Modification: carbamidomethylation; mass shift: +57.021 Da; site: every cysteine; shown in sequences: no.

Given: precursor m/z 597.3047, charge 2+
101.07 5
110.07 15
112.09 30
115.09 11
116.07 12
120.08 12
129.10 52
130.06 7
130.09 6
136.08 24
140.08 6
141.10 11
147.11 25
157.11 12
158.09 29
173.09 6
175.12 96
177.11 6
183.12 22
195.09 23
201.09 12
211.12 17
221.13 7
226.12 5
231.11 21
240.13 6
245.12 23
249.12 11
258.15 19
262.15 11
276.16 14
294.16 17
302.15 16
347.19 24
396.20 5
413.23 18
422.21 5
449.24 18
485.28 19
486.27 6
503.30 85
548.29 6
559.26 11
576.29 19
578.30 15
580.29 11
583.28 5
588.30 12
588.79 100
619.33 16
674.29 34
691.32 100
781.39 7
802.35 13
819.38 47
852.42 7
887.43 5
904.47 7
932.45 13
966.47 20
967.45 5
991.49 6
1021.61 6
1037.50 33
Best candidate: RANAYDQLSR (prob. 0.99)
Formula: C49H80N18O17; Explained intensity: 64%; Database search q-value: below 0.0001; From protein: Mitochondrial import receptor subunit tom70 (tom70, P23231); Neutral mass: 1192.595 Da; Stretches of unproven order: none
Ion assignments:
101.07: imm. Q
112.09: imm. R-NH3
136.08: imm. Y
157.11: y1-H2O
158.09: y1-NH3
175.12: y1
211.12: b2-NH3
245.12: y2-NH3
262.15: y2
396.20: b4-NH3
413.23: b4
485.28: y4-H2O
486.27: y4-NH3
503.30: y4
548.29: a5
559.26: b5-NH3
576.29: b5
588.30: parent-H2O++
588.79: parent-NH3++
674.29: b6-NH3
691.32: b6
781.39: y6
802.35: b7-NH3
819.38: b7
852.42: y7
904.47: a8
932.45: b8
966.47: y8
1037.50: y9

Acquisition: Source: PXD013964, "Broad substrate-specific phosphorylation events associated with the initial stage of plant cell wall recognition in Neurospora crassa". The sample derives from Neurospora crassa. Sample details: strain: FGSC 2489; genotype: wild type; medium: Vogel's salts, pre-grown on 2% sucrose; treatment: cellobiose; dose: 0.5%; time: 2 minute. Proteolysis was carried out with trypsin. The measurements were made on Q Exactive.